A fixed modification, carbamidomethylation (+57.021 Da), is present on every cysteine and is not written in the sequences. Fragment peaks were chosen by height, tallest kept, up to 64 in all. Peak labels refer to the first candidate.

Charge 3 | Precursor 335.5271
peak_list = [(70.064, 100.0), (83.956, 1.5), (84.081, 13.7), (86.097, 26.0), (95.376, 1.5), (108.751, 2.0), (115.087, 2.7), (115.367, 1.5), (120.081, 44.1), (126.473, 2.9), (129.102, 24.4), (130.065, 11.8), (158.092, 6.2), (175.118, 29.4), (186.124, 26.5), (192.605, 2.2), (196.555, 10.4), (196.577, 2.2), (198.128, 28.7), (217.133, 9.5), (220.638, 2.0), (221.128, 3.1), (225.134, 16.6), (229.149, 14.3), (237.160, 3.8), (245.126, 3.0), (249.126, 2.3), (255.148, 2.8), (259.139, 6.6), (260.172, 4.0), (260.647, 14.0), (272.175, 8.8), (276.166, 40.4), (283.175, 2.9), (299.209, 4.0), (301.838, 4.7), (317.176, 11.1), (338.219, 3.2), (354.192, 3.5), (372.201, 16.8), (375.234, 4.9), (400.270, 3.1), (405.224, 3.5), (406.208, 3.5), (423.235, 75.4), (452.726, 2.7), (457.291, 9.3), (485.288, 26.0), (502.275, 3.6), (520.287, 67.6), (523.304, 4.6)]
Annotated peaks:
- y1, 175.118
- y2, 276.166
- y3, 423.235
- y4, 520.287
- y4++, 260.647
- b2, 186.124
- b3, 372.201
- b4, 485.288
- y1-NH3, 158.092
- y2-NH3, 259.139
- y3-H2O, 405.224
- y3-NH3, 406.208
- y4-H2O, 502.275
- b3-H2O, 354.192
- a4, 457.291
- internal PF-CO, 217.133
- internal PF, 245.126
- Imm-P, 70.064
- Imm-K-NH3, 84.081
- Imm-L/I, 86.097
- Imm-F, 120.081
Suggested sequence: GKWLPFTR [near certain]
Calculated mass: 1003.5603 Da
Precursor error: -0.9 ppm
Cleavages seen: 6 of 7
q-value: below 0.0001
Species: Sordaria macrospora
Precursor neutral mass: 1003.559 Da

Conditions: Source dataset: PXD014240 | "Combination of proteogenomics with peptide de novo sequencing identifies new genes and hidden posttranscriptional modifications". Source species: Sordaria macrospora. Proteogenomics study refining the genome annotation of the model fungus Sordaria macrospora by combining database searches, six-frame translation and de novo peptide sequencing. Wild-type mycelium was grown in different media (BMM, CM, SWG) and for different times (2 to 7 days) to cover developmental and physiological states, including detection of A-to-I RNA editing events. Sample details: strain: R19027 (wild type); genotype: wild type; genome: PRJNA391581; material: mycelium; time: 7 days; medium: BMM liquid medium; method: trypsin digestion, pH 8. Protein cleavage by trypsin.